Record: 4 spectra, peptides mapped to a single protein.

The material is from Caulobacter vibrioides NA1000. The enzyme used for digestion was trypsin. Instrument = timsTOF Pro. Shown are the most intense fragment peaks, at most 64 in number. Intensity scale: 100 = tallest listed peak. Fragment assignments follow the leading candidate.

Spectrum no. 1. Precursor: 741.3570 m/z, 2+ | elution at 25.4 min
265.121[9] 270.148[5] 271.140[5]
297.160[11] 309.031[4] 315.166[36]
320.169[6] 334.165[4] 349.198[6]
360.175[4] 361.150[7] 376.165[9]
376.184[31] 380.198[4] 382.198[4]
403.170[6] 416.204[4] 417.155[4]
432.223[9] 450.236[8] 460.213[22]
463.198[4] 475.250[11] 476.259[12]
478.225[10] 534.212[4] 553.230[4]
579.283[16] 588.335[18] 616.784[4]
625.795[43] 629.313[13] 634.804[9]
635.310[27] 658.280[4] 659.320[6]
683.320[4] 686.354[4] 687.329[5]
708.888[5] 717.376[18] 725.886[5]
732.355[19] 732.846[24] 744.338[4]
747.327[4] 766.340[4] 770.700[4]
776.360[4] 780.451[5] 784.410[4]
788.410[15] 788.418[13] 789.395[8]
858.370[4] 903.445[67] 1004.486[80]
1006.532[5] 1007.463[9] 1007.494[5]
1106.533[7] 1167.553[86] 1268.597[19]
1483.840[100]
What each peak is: 1167.55 is y10; 1004.49 is y9; 903.45 is y8; 625.80 is y11-H2O++; 315.17 is b4; 376.18 is y3; 732.85 is prec-NH3++; 460.21 is b5-H2O; 732.36 is prec-H2O++; 1268.60 is y11; 717.38 is y6; 588.34 is y5; 579.28 is b6; 788.42 is y7; 297.16 is b4-H2O; 475.25 is y4; 478.23 is b5; 634.80 is y11++; 1007.46 is b10; 450.24 is a5; 1106.53 is b11; 747.33 is b8-H2O
Candidate peptides:
1) GGVTYTDAELVNDK (99%)

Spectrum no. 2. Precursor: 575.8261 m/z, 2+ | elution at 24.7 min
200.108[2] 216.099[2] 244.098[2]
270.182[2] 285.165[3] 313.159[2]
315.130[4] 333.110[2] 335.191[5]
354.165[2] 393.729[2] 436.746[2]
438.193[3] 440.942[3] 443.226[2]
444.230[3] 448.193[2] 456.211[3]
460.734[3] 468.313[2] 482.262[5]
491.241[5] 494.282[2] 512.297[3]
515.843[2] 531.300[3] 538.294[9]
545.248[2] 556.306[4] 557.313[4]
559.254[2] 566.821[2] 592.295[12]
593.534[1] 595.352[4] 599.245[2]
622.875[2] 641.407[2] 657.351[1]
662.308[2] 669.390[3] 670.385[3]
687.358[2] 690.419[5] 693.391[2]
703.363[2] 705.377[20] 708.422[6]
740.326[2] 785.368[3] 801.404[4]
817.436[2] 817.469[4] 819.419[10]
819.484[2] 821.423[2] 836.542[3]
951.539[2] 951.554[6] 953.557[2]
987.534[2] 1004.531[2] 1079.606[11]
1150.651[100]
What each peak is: 1150.65 is prec; 1079.61 is y10; 538.29 is b6-H2O; 951.55 is y8; 708.42 is y6; 482.26 is y4; 335.19 is y3; 690.42 is y6-H2O; 595.35 is y5; 315.13 is b4; 556.31 is b6; 531.30 is y10-H2O++; 669.39 is b7; 443.23 is b5; 566.82 is prec-H2O++; 819.48 is y7-NH3; 987.53 is b10-NH3; 1004.53 is b10
Candidate peptides:
1) AGADKLLFSTK (99%)

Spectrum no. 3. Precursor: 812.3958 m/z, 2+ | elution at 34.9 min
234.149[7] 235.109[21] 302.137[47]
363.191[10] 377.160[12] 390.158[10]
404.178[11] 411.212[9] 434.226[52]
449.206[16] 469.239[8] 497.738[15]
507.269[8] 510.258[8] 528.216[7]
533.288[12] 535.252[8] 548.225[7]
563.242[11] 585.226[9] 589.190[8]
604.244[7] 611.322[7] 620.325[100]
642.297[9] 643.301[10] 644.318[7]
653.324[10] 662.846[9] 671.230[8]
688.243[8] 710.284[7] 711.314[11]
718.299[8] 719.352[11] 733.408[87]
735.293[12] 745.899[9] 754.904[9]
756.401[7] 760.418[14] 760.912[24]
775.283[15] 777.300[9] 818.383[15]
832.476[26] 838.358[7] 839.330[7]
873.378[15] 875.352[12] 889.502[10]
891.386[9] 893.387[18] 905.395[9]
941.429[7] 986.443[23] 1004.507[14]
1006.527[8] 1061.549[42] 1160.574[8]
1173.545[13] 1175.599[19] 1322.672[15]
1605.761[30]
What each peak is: 620.33 is y6; 733.41 is y7; 434.23 is y4; 302.14 is b3; 1061.55 is y11; 832.48 is y8; 986.44 is b10-H2O; 1175.60 is y12; 449.21 is b4; 775.28 is b8-NH3; 873.38 is b9-H2O; 1322.67 is y13; 1004.51 is y10; 1173.55 is b12-NH3; 735.29 is b7; 533.29 is y5; 563.24 is b5; 719.35 is y14++; 889.50 is y9; 653.32 is y13-NH3++; 363.19 is y3; 891.39 is b9; 535.25 is a5; 234.15 is y2
Candidate peptides:
1) SVDFNGDGVISVAESK (99%)

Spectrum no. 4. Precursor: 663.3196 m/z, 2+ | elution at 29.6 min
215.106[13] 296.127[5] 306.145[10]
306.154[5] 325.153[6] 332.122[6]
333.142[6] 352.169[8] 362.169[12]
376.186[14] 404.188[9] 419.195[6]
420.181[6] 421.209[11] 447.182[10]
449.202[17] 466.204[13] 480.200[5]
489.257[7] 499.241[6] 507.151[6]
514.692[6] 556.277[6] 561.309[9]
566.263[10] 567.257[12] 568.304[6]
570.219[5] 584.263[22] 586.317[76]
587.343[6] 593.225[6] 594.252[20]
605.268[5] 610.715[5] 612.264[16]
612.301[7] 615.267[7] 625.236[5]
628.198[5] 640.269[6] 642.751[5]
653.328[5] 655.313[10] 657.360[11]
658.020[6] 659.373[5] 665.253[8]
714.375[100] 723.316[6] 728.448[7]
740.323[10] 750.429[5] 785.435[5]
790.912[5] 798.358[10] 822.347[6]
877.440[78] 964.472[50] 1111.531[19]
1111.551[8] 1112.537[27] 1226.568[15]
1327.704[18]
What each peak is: 714.38 is y7; 877.44 is y8; 586.32 is y5; 964.47 is y9; 594.25 is b5-H2O; 449.20 is b4; 612.26 is b5; 1226.57 is y11; 376.19 is y3; 215.11 is b2; 362.17 is b3; 657.36 is y6; 421.21 is a4; 740.32 is b7; 1111.55 is y10; 489.26 is y4; 556.28 is y10++; 568.30 is y5-H2O; 605.27 is y11-NH3++
Candidate peptides:
1) VDFSYGAPINDK (99%)

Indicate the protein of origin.
TonB-dependent receptor (CCNA_03096, A0A0H3CC95).

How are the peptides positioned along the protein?
VDFSYGAPINDK (200-211), SVDFNGDGVISVAESK (553-568), AGADKLLFSTK (613-623), GGVTYTDAELVNDK (702-715).

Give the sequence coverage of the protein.
They cover 53 of 831 residues (6%).